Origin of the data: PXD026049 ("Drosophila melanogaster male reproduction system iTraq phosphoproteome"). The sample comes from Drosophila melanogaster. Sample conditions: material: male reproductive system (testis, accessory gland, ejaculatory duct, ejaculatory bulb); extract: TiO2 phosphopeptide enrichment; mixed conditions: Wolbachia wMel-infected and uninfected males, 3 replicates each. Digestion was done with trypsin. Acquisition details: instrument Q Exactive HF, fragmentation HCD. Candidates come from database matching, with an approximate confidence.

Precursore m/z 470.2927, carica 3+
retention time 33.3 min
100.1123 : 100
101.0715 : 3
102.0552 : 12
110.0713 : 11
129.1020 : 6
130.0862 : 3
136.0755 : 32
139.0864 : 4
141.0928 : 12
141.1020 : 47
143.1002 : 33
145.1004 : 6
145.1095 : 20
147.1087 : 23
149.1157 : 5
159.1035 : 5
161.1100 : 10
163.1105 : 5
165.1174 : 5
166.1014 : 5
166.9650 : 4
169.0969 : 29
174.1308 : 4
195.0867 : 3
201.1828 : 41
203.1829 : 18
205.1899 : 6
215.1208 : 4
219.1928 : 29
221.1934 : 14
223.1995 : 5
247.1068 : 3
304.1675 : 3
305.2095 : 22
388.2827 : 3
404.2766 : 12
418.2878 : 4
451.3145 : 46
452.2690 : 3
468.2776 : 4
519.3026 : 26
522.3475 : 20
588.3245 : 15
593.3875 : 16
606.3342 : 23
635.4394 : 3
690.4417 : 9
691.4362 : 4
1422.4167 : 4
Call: [iTRAQ8plex]-VDSIPAAK[iTRAQ8plex], probability 0.99
Chemical formula: C49[13C]14H109N15[15N]2O18; Theoretical neutral mass: 1407.8547 Da; Bonds covered: 7 of 7; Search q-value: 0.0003; Species: Drosophila melanogaster; Order not fixed by the main ion series: none
Identified fragments: 451.3145 (y1); 519.3026 (b2); 606.3342 (b3); 305.2095 (whole tag); 522.3475 (y2); 593.3875 (y3); 588.3245 (b3-H2O); 404.2766 (b1); 690.4417 (y4)